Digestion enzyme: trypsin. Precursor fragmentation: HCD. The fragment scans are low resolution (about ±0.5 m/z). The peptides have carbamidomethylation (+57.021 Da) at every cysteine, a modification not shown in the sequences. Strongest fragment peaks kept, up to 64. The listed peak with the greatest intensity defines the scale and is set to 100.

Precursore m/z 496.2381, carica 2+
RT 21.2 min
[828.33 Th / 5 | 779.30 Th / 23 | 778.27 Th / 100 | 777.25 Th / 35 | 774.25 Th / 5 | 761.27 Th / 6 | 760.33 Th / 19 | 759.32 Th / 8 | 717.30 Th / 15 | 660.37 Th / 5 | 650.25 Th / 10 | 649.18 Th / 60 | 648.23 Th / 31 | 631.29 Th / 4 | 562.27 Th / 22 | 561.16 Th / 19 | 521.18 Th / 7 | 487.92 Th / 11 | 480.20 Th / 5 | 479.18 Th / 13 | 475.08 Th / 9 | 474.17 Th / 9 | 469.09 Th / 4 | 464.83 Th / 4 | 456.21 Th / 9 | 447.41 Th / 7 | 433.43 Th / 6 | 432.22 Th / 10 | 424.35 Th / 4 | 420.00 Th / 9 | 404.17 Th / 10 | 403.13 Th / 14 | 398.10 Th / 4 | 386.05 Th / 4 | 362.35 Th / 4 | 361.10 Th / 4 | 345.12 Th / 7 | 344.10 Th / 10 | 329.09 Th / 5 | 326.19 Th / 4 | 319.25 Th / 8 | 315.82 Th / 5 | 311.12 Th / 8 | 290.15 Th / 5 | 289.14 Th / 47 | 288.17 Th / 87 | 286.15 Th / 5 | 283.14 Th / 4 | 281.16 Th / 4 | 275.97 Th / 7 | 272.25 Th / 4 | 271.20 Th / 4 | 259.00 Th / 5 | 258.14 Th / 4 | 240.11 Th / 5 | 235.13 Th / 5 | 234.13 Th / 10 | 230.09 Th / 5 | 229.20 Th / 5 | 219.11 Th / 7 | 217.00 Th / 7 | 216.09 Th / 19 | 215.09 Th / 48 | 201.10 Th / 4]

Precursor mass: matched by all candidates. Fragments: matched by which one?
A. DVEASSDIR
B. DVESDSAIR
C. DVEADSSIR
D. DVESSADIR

D
b and y ions that find a matching peak: 7 for A, 7 for B, 6 for C and 9 for D.

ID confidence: very high
Labelled peaks: 215.09 is b2, 288.17 is y2, 344.10 is b3, 403.13 is y3, 456.21 is y4-H2O, 474.17 is y4, 561.16 is y5, 631.29 is y6-NH3, 648.23 is y6, 759.32 is y7-H2O, 760.33 is y7-NH3, 761.27 is y7-NH3 13C, 777.25 is y7